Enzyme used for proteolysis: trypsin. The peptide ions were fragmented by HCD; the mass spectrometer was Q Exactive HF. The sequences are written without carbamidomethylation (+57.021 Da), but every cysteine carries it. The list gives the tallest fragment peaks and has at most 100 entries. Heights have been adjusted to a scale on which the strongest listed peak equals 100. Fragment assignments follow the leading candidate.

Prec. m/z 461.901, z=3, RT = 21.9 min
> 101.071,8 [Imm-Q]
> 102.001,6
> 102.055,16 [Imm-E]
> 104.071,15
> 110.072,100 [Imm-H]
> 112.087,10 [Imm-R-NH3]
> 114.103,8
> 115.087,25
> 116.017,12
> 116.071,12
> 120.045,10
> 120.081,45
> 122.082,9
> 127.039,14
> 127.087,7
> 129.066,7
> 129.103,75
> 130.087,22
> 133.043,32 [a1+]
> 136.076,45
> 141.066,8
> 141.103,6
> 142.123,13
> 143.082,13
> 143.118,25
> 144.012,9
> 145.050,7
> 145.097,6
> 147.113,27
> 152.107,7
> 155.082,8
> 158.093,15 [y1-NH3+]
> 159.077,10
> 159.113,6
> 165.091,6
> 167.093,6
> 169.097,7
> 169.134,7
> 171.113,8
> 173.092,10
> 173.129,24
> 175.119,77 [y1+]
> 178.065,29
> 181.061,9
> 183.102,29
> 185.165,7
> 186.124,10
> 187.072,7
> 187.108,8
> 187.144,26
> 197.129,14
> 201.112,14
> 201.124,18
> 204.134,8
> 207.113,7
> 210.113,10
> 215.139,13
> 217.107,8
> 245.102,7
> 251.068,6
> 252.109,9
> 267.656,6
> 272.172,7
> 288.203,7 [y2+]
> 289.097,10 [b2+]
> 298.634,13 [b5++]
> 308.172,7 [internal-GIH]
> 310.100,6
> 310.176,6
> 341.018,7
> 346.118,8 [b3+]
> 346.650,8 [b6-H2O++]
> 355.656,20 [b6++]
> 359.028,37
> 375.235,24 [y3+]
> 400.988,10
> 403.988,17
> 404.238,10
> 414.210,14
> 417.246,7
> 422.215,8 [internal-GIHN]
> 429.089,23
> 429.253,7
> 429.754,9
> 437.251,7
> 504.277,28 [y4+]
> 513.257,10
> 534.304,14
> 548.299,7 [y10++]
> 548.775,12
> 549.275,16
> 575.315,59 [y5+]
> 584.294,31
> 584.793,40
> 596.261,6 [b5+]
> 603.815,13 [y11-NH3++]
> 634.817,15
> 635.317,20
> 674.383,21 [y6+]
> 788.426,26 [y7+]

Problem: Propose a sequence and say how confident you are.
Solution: {"CQGIHNVAESIR": 0.99}

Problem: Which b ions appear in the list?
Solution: b2, b3, b5 and b6.